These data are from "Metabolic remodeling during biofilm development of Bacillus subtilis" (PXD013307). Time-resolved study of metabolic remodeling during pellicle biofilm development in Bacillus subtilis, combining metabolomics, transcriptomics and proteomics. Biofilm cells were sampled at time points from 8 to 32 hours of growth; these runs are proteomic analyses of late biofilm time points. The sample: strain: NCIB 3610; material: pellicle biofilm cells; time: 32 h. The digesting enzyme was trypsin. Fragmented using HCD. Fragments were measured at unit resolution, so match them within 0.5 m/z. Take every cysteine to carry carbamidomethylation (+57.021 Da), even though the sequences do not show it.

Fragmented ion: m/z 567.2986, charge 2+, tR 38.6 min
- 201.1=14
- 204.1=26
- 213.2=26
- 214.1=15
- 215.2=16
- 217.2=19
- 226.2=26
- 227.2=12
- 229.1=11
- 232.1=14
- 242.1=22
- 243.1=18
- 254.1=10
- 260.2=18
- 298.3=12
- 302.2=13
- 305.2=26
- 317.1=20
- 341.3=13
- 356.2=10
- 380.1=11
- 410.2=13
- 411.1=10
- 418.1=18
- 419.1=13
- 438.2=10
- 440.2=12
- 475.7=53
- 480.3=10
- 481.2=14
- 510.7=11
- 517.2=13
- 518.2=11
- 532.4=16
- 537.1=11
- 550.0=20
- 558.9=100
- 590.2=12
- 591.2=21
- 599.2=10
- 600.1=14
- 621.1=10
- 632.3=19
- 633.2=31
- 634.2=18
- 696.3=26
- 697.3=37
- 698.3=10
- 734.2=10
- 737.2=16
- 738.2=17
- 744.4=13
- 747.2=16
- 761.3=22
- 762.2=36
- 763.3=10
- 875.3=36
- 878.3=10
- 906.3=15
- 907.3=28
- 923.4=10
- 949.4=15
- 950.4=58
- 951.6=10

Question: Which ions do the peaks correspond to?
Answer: 305.2 (y3), 418.1 (y4), 517.2 (y5), 632.3 (y6), 761.3 (y7), 260.2 (b2), 242.1 (b2-H2O), 356.2 (b3-NH3), 599.2 (b5-H2O), 600.1 (b5-NH3), 232.1 (a2)

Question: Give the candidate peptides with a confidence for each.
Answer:
* QMIEDVLGTK: 0.99

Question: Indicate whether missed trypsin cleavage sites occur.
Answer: Missed cleavages: none.

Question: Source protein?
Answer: tRNA threonylcarbamoyladenosine biosynthesis protein TsaB (tsaB, O05516), residues 170 to 179.

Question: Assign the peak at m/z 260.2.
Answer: That peak, m/z 260.2, is b2: the first 2 residues (QM), charge 1+.